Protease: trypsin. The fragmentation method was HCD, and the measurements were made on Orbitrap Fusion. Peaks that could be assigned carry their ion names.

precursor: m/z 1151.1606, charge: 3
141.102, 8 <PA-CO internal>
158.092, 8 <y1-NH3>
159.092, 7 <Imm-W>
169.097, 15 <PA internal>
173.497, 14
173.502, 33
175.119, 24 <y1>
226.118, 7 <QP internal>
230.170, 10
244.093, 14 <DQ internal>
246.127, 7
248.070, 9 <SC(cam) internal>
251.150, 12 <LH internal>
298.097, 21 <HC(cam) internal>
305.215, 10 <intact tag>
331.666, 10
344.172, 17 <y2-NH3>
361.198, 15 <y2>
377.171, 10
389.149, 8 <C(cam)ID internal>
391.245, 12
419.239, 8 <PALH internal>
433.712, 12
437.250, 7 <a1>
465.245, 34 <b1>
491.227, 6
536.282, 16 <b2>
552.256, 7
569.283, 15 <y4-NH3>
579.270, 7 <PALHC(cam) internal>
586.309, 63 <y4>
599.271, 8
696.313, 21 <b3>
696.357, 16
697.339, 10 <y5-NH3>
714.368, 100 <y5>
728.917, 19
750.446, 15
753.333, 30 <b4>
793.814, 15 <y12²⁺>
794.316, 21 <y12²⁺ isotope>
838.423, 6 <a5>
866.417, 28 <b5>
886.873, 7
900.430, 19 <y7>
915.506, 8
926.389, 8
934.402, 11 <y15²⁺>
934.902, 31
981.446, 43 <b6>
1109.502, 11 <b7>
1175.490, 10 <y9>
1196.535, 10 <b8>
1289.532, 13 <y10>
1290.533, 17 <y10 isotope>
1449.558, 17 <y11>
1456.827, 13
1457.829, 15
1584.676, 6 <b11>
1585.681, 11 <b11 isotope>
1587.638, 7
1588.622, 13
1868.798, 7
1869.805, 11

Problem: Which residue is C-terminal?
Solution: The residue is arginine (R).

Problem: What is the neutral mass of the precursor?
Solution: 3450.460 Da = 3 × (m/z − 1.00728).

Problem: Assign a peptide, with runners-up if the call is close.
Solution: (tmtpro)-C(cam)AC(cam)GLDQSC(cam)IDPALHC(cam)NC(cam)DADQPQWR
Match probability: 99%